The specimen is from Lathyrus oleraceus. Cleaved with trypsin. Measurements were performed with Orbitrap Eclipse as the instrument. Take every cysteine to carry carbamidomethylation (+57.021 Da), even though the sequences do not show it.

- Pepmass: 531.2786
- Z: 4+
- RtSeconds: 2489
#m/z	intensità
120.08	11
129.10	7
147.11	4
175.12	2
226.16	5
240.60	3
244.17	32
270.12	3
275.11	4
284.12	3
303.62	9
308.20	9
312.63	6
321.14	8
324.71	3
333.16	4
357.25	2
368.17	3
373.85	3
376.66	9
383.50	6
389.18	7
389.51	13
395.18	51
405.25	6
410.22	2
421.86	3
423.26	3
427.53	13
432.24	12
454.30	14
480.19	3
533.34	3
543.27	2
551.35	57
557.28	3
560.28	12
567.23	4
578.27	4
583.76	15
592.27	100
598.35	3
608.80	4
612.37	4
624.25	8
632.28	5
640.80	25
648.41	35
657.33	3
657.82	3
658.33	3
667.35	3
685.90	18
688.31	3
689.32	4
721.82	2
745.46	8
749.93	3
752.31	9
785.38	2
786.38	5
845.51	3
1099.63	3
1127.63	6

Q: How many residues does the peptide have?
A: 19 residues in total.

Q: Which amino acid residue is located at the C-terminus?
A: That is lysine (K).

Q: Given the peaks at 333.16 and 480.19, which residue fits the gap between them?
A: The separation is 147.03, consistent with methionine (M) with oxidation at residue mass 147.04.

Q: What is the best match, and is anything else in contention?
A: KGM[Oxidation]M[Oxidation]SGQFQRPPPPPPLPK
Assignment confidence: very high
Not ruled out: n/a

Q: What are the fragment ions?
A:
ion	m/z
y1	147.11
y2	244.17
y3	357.25
y4	454.30
y5	551.35
y6	648.41
y6(2+)	324.71
y7	745.46
y11(2+)	612.37
y12(2+)	685.90
y13(2+)	749.93
b3	333.16
b4	480.19
b4(2+)	240.60
b5	567.23
b5(2+)	284.12
b6	624.25
b6(2+)	312.63
b7	752.31
b7(2+)	376.66
b10(2+)	592.27
b10(3+)	395.18
b11(2+)	640.80
b11(3+)	427.53
b12(2+)	689.32
b14(2+)	786.38
y1-H2O	129.10
y2-H2O	226.16
b5-H2O(2+)	275.11
b6-H2O(2+)	303.62
b7-CH4SO	688.31
b10-NH3(2+)	583.76
b11-NH3(2+)	632.28
internal-PPL	308.20
internal-PPPL	405.25
internal-FQR	432.24
Imm-F	120.08

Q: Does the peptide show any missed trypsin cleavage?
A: 1 missed, following K1.

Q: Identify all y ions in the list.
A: y1, y2, y3, y4, y5, y6, y7, y11, y12 and y13.